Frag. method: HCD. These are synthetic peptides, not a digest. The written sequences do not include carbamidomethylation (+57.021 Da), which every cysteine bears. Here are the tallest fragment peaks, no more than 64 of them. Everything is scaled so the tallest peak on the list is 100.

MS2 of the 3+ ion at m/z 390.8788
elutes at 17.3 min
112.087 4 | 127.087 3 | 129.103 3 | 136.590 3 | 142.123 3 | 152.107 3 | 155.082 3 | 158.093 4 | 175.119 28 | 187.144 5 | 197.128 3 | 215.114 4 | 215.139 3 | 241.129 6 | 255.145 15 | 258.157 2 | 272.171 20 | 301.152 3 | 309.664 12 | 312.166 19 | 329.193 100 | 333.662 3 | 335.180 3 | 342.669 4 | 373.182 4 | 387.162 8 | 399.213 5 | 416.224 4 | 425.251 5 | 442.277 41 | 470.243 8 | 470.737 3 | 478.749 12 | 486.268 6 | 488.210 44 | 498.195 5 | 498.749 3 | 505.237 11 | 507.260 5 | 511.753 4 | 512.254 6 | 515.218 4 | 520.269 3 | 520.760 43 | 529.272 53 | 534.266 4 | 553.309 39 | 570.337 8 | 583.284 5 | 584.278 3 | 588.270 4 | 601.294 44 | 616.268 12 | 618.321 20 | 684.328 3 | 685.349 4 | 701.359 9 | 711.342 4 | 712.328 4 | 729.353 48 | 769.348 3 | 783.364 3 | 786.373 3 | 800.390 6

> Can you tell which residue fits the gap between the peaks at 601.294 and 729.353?
gap=128.059; residue=glutamine (Q); residue mass=128.059

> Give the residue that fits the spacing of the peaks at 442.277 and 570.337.
The peaks are 128.060 apart, matching glutamine (Q) with residue mass 128.059.

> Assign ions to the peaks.
Imm-R-NH3 = 112.087, internal GP-CO = 127.087, y2++ = 136.590, internal GP = 155.082, y1-NH3 = 158.093, y1 = 175.119, a2 = 187.144, b2-H2O = 197.128, b2 = 215.139, y2-NH3 = 255.145, internal TR = 258.157, y2 = 272.171, b5++ = 301.152, y3-NH3 = 312.166, y3 = 329.193, internal TRD = 373.182, internal RDD = 387.162, y4-NH3 = 425.251, y4 = 442.277, y8++ = 478.749, b4 = 486.268, internal TRDD = 488.210, internal RDDQ = 515.218, y9-H2O++ = 520.269, y9-NH3++ = 520.760, y9++ = 529.272, y5-NH3 = 553.309, y5 = 570.337, b5-H2O = 583.284, b5 = 601.294, a6 = 701.359, b6-H2O = 711.342, b6-NH3 = 712.328, b6 = 729.353, y7-NH3 = 783.364, y7 = 800.390

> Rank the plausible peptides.
LTRDDQLGPR - 0.99

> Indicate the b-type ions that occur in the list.
b2, b4, b5 and b6.

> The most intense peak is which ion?
What appears at m/z 329.193 is y3, namely the last 3 residues (GPR), charge 1+.